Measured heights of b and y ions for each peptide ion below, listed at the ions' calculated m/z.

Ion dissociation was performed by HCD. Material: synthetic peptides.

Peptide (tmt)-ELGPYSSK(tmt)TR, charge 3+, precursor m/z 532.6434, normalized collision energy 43
175.119 60 y1
276.167 5 y2
317.216 3 y3++
359.213 47 b1
360.732 4 y4++
404.248 5 y5++
472.297 22 b2
529.318 100 b3
534.306 15 y7++
562.817 21 y8++
619.359 28 y9++
626.371 2 b4
660.882 5 b8++
711.406 10 b9++
789.434 9 b5
807.489 6 y5
876.466 3 b6
963.498 2 b7
970.552 4 y6
1067.605 4 y7
1124.626 7 y8
1237.710 2 y9

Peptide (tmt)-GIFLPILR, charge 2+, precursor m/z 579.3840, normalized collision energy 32
175.119 65 y1
287.192 11 b1
288.203 4 y2
379.750 8 y6++
400.276 18 b2
401.287 4 y3
436.292 1 y7++
498.340 13 y4
547.344 33 b3
611.424 7 y5
660.428 100 b4
757.481 8 b5
758.492 27 y6
870.565 46 b6
871.576 37 y7
983.649 21 b7

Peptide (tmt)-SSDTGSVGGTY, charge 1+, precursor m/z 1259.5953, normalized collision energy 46
182.081 5 y1
317.202 30 b1
404.234 18 b2
519.261 100 b3
620.309 19 b4
677.330 23 b5
764.362 10 b6

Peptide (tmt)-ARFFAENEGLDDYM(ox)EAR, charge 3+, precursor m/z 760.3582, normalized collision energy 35
175.119 37 y1
229.158 14 b2++
246.156 73 y2
301.207 4 b1
302.692 5 b3++
375.199 10 y3
376.226 6 b4++
411.745 10 b5++
457.308 3 b2
476.266 42 b6++
522.234 3 y4
533.288 35 b7++
597.809 45 b8++
626.320 56 b9++
682.862 18 b10++
685.297 13 y5
740.375 49 b11++
751.445 4 b4
797.889 100 b12++
800.324 8 y6
822.482 5 b5
879.420 15 b13++
915.351 9 y7
951.525 10 b6
952.938 2 b14++
1017.459 1 b15++
1028.435 2 y8
1052.978 1 b16++
1065.568 7 b7
1085.457 6 y9
1194.610 5 b8
1214.499 1 y10
1251.632 8 b9
1328.542 1 y11
1364.716 1 b10
1479.743 1 b11
1594.770 3 b12

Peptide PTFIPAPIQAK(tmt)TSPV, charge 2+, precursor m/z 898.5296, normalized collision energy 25
199.108 5 b2
215.139 3 y2
346.176 71 b3
459.260 58 b4
556.313 5 b5
585.358 5 y9++
627.350 15 b6
669.403 56 y11++
725.945 8 y12++
760.477 3 y5
791.464 8 b13++
831.514 5 y6
959.572 3 y7
1169.709 27 y9
1240.746 3 y10
1337.799 100 y11

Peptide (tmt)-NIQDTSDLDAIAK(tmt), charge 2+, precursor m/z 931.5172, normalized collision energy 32
344.213 78 b1
376.276 72 y1
447.313 82 y2
457.297 52 b2
560.397 26 y3
585.356 38 b3
631.434 100 y4
700.383 92 b4
746.461 20 y5
801.430 18 b5
859.545 40 y6
888.462 12 b6
974.572 10 y7
1003.489 56 b7
1061.604 14 y8
1116.573 10 b8
1162.652 38 y9
1231.600 60 b9
1277.679 18 y10
1302.637 30 b10
1405.737 14 y11
1415.722 22 b11
1486.759 10 b12
1518.821 8 y12

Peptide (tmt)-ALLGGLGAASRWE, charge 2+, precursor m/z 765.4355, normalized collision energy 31
301.207 97 b1
334.140 25 y2
414.291 100 b2
527.375 63 b3
577.273 7 y4
584.397 19 b4
598.869 51 b11++
641.418 19 b5
648.310 7 y5
691.909 5 b12++
719.347 4 y6
754.502 26 b6
776.369 18 y7
811.524 12 b7
882.561 12 b8
889.453 5 y8
946.474 7 y9
953.598 8 b9
1003.496 29 y10
1040.630 4 b10
1116.580 16 y11
1229.664 7 y12

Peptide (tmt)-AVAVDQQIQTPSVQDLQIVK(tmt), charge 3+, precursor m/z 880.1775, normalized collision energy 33
376.276 100 y1
400.276 13 b2
475.344 56 y2
570.381 45 b4
588.428 28 y3
678.408 23 y10++
685.408 36 b5
716.487 36 y4
813.467 26 b6
829.571 14 y5
941.525 56 b7
944.598 24 y6
1054.609 30 b8
1072.656 21 y7
1182.668 22 b9
1283.716 17 b10
1355.810 52 y10

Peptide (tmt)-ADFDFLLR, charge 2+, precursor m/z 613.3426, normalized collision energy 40
175.119 100 y1
288.203 7 y2
301.207 12 b1
401.287 5 y3
416.234 37 b2
548.355 55 y4
563.303 7 b3
663.382 5 y5
678.330 92 b4
810.451 12 y6
825.398 31 b5
938.482 8 b6
1051.566 6 b7

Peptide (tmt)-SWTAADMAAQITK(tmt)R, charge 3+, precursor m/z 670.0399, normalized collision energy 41
175.119 53 y1
317.202 48 b1
373.758 4 y4++
437.787 7 y5++
473.306 8 y6++
503.282 26 b2
508.824 6 y7++
574.345 49 y8++
604.329 33 b3
631.858 4 y9++
633.424 10 y3
667.377 8 y10++
675.366 37 b4
702.895 12 y11++
746.403 9 b5
746.509 11 y4
753.419 17 y12++
846.459 8 y13++
861.430 100 b6
874.567 9 y5
945.604 16 y6
992.471 10 b7
1016.641 13 y7
1063.508 10 b8
1134.545 7 b9
1147.682 10 y8
1333.746 8 y10
1404.783 6 y11
1505.831 4 y12

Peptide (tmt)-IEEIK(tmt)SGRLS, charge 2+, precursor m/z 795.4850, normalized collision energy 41
343.254 52 b1
432.257 19 y4
472.297 70 b2
519.289 20 y5
536.344 9 b5++
559.840 11 y8++
601.339 100 b3
608.371 11 b7++
686.422 51 b8++
714.424 47 b4
742.964 13 b9++
876.546 21 y6
989.630 48 y7
1118.673 45 y8
1215.735 12 b7
1247.716 60 y9
1371.836 12 b8